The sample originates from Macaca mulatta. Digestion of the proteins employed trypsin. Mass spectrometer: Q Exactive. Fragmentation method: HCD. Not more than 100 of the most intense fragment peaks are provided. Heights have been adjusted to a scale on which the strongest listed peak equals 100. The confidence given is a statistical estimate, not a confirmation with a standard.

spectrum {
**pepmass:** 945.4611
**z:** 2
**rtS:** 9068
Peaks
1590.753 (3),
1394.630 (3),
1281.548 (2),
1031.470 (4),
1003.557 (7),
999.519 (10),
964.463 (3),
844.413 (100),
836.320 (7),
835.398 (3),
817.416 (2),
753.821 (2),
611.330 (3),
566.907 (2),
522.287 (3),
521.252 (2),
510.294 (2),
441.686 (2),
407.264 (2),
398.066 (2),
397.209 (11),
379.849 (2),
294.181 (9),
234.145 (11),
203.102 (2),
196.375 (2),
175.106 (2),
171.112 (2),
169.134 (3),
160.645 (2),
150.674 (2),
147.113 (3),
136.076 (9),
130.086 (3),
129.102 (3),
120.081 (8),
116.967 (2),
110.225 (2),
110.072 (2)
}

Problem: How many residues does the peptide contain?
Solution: Residue count: 17.

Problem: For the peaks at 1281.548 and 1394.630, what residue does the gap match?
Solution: The two peaks differ by 113.082; this matches leucine or isoleucine (L/I), residue mass 113.084.

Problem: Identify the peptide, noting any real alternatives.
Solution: TTPPVLDSDGSYFLYSK (confidence 0.99)

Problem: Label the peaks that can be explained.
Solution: 147.113: y1 | 234.145: y2 | 510.294: y4 | 964.463: y8 | 1281.548: y11 | 1394.630: y12 | 1590.753: y14 | 844.413: y15^2+ | 203.102: b2 | 397.209: b4 | 129.102: y1-H2O | 130.086: y1-NH3 | 835.398: y15-H2O^2+ | 175.106: a2 | 294.181: int(PPV) | 407.264: int(PPVL) | 522.287: int(PPVLD) | 120.081: immonium F | 136.076: immonium Y

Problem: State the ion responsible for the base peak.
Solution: You are looking at y15^2+ at m/z 844.413, which corresponds to the last 15 residues (PPVLDSDGSYFLYSK), charge 2+.

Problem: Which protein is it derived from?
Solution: Ig-like domain-containing protein (F7HL06), residues 310 to 326; number of other genes with the same peptide: 6.

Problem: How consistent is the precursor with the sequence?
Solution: By calculation the m/z is 945.4620, which means an error of -1.0 ppm.

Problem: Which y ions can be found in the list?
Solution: y1, y2, y4, y8, y11, y12, y14 and y15.